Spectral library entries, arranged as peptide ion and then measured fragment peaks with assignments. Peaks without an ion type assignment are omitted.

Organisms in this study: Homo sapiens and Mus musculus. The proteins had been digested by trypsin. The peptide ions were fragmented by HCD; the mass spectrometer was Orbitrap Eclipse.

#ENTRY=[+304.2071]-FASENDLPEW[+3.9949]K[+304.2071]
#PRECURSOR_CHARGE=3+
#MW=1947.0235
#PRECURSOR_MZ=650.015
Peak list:
[120.080, 19] (Imm-F)
[199.107, 49] (int. PE-CO)
[227.102, 24] (int. PE)
[230.077, 8] (int. ND)
[305.214, 43] (tag ion)
[424.288, 13] (a(1))
[434.249, 8] (y(4)^2)
[451.320, 100] (y(1))
[452.283, 58] (b(1))
[523.319, 53] (b(2))
[592.341, 13] (b(3)-H2O)
[610.352, 39] (b(3))
[624.366, 13] (y(2)-NH3)
[641.394, 53] (y(2))
[739.394, 37] (b(4))
[752.425, 9] (y(3)-H2O)
[770.436, 24] (y(3))
[853.436, 9] (b(5))
[867.488, 44] (y(4))
[968.463, 97] (b(6))
//
Confidence in the match: highly likely, 90%

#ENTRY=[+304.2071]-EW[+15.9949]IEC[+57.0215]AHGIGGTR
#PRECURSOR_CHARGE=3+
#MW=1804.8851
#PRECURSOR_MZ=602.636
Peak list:
[158.092, 10] (y(1)-NH3)
[175.119, 26] (y(1))
[195.088, 13] (int. HG)
[305.215, 20] (tag ion)
[349.191, 16] (y(7)^2)
[373.183, 11] (y(4)-NH3)
[390.210, 25] (y(4))
[406.262, 22] (a(1))
[434.257, 89] (b(1))
[503.294, 16] (y(5))
[543.289, 9] (y(6)-NH3)
[560.315, 100] (y(6))
[636.332, 66] (b(2))
[697.374, 45] (y(7))
[721.420, 9] (a(3))
[749.415, 29] (b(3))
[768.411, 24] (y(8))
[878.458, 25] (b(4))
[928.442, 36] (y(9))
[1010.493, 9] (a(5))
[1038.488, 11] (b(5))
[1039.475, 11] (y(10)-H2O)
[1057.484, 48] (y(10))
[1170.568, 16] (y(11))
[1372.642, 8] (y(12))
//
Confidence in the match: highly likely, 90%